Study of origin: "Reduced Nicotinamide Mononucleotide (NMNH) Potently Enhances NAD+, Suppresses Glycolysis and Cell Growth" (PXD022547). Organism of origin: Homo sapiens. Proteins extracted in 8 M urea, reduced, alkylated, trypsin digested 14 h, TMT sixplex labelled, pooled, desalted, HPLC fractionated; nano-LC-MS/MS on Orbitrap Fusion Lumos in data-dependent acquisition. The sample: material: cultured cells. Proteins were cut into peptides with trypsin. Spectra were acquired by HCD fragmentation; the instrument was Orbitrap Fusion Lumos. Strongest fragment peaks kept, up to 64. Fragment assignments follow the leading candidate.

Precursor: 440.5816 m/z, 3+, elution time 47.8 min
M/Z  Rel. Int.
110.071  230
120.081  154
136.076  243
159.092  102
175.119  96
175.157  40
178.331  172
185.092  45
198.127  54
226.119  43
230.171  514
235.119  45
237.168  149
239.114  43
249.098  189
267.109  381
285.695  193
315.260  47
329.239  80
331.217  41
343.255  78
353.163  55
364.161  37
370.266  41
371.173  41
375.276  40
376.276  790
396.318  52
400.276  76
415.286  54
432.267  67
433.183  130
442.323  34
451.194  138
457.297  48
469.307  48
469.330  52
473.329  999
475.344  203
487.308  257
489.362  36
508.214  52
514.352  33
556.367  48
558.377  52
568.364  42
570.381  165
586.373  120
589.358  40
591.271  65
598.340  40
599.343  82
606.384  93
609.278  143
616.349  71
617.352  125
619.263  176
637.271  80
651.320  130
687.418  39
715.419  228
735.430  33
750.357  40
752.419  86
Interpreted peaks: 376.28 -> y1+, 473.33 -> y2+, 237.17 -> y2++, 570.38 -> y3+, 285.70 -> y3++, 267.11 -> b2+, 364.16 -> b3+, 451.19 -> b4+, 637.27 -> b5+, 750.36 -> b6+, 249.10 -> b2-H2O+, 433.18 -> b4-H2O+, 619.26 -> b5-H2O+, 239.11 -> a2+, 609.28 -> a5+, 185.09 -> internal PS, 235.12 -> internal HP, 353.16 -> internal PSW-H2O, 371.17 -> internal PSW, 110.07 -> immonium H, 159.09 -> immonium W, 230.17 -> whole tag
Possible peptides:
* [+42.0106]-SHPSWLPPK[+229.1629], 0.99
Modified residues: acetylation on the N-terminus and a TMT 6/10/11-plex tag on K9
Calculated mass: 1318.7237 Da
Precursor error: -0.5 ppm
Explained intensity: 58%
Bonds covered: 7 of 8
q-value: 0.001
Organism: Homo sapiens